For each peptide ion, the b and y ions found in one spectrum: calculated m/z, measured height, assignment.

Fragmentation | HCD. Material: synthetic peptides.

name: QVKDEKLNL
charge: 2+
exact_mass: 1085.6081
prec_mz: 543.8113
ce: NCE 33
peaks:
  132.102: 999  # y1
  478.264: 505  # b8^2+
  859.488: 501  # y7
  246.145: 403  # y2
  228.134: 327  # b2
  731.393: 214  # y6
  600.299: 165  # b5
  616.366: 127  # y5
  728.394: 110  # b6
  487.324: 103  # y4
  841.478: 73  # b7
  359.229: 61  # y3
  958.557: 48  # y8
  471.256: 33  # b4
  421.243: 31  # b7^2+
  479.782: 30  # y8^2+
  364.701: 21  # b6^2+

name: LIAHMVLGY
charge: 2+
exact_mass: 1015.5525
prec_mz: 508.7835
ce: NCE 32
peaks:
  182.081: 999  # y1
  239.103: 758  # y2
  665.380: 758  # b6
  566.312: 566  # b5
  435.271: 250  # b4
  778.464: 145  # b7
  835.486: 121  # b8
  227.175: 59  # b2
  352.187: 52  # y3
  790.392: 41  # y7
  283.660: 19  # b5^2+
  903.476: 19  # y8
  582.296: 11  # y5
  333.194: 8  # b6^2+
  298.213: 7  # b3

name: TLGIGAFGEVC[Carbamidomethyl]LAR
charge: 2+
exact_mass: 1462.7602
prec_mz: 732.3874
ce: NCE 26
peaks:
  1079.530: 999  # y10
  804.403: 526  # y7
  951.472: 521  # y8
  272.160: 427  # b3
  1249.636: 267  # y12
  1022.509: 202  # y9
  215.139: 202  # b2
  625.322: 143  # y12^2+
  618.339: 104  # y5
  385.245: 99  # b4
  519.271: 81  # y4
  747.382: 71  # y6
  596.811: 56  # y11^2+
  513.303: 45  # b6
  1192.614: 45  # y11
  246.156: 42  # y2
  540.269: 37  # y10^2+
  681.864: 35  # y13^2+
  175.119: 33  # y1
  476.239: 30  # y8^2+
  660.372: 29  # b7
  442.266: 28  # b5
  359.240: 17  # y3
  511.758: 14  # y9^2+
  945.504: 11  # b10
  717.393: 6  # b8
  846.436: 6  # b9

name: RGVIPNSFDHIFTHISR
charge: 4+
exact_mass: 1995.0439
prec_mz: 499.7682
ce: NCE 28
peaks:
  426.282: 999  # b4
  680.344: 385  # y11^2+
  313.198: 382  # b3
  563.294: 280  # y9^2+
  760.410: 269  # y6
  524.264: 268  # y13^3+
  785.892: 252  # y13^2+
  375.235: 247  # y3
  737.365: 244  # y12^2+
  505.780: 244  # y8^2+
  637.378: 180  # b6
  636.828: 177  # y10^2+
  613.342: 113  # y5
  873.494: 109  # y7
  724.410: 107  # b7
  512.294: 89  # y4
  262.151: 88  # y2
  453.898: 85  # y11^3+
  337.523: 81  # y8^3+
  256.651: 79  # y4^2+
  562.286: 75  # b10^2+
  437.251: 62  # y7^2+
  424.888: 58  # y10^3+
  618.828: 50  # b11^2+
  362.709: 48  # b7^2+
  986.505: 47  # b9
  692.362: 46  # b12^2+
  262.171: 41  # b5^2+
  541.279: 40  # b14^3+
  175.119: 37  # y1
  307.174: 27  # y5^2+
  380.709: 23  # y6^2+
  319.193: 14  # b6^2+
  1010.553: 12  # y8
  1125.580: 10  # y9
  375.865: 9  # y9^3+
  214.130: 5  # b2